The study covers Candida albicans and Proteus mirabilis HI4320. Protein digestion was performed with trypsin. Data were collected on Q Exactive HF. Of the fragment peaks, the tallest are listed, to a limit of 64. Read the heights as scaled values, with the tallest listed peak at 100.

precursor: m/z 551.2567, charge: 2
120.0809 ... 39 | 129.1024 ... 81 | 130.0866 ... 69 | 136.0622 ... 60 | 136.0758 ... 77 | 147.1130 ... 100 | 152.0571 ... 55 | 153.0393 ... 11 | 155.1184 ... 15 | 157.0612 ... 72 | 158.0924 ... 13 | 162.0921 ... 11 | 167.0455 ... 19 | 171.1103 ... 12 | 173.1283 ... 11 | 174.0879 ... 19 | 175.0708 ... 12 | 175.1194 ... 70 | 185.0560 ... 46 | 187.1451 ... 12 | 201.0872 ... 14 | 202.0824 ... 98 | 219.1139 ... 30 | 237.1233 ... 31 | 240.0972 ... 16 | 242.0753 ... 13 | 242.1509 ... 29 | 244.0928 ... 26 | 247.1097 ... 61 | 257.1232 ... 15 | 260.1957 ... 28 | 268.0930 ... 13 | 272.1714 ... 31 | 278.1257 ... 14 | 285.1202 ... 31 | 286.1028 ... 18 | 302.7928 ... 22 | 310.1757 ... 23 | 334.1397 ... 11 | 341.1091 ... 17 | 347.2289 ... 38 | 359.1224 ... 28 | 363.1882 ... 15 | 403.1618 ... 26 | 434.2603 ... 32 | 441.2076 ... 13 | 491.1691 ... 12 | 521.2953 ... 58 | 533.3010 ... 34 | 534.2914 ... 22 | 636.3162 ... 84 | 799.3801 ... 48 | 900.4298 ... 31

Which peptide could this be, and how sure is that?
SNTYDSSSIK [firm]

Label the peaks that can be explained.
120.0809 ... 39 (?) | 129.1024 ... 81 (y1-H2O) | 130.0866 ... 69 (y1-NH3) | 136.0622 ... 60 (?) | 136.0758 ... 77 (imm. Y) | 147.1130 ... 100 (y1) | 152.0571 ... 55 (?) | 153.0393 ... 11 (?) | 155.1184 ... 15 (?) | 157.0612 ... 72 (internal SS-H2O) | 158.0924 ... 13 (?) | 162.0921 ... 11 (?) | 167.0455 ... 19 (?) | 171.1103 ... 12 (?) | 173.1283 ... 11 (?) | 174.0879 ... 19 (a2) | 175.0708 ... 12 (internal SS) | 175.1194 ... 70 (?) | 185.0560 ... 46 (b2-NH3) | 187.1451 ... 12 (?) | 201.0872 ... 14 (?) | 202.0824 ... 98 (b2) | 219.1139 ... 30 (?) | 237.1233 ... 31 (?) | 240.0972 ... 16 (?) | 242.0753 ... 13 (?) | 242.1509 ... 29 (?) | 244.0928 ... 26 (?) | 247.1097 ... 61 (?) | 257.1232 ... 15 (?) | 260.1957 ... 28 (y2) | 268.0930 ... 13 (?) | 272.1714 ... 31 (?) | 278.1257 ... 14 (?) | 285.1202 ... 31 (b3-H2O) | 286.1028 ... 18 (b3-NH3) | 302.7928 ... 22 (?) | 310.1757 ... 23 (?) | 334.1397 ... 11 (?) | 341.1091 ... 17 (?) | 347.2289 ... 38 (y3) | 359.1224 ... 28 (?) | 363.1882 ... 15 (?) | 403.1618 ... 26 (?) | 434.2603 ... 32 (y4) | 441.2076 ... 13 (?) | 491.1691 ... 12 (?) | 521.2953 ... 58 (y5) | 533.3010 ... 34 (?) | 534.2914 ... 22 (?) | 636.3162 ... 84 (y6) | 799.3801 ... 48 (y7) | 900.4298 ... 31 (y8)

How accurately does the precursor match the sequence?
A theoretical m/z of 551.2566 puts the error at +0.2 ppm.

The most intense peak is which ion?
At m/z 147.1130: y1, corresponding to the last residue (K), charge 1+.

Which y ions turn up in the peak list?
y1, y2, y3, y4, y5, y6, y7 and y8.

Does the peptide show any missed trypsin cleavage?
Count: 0.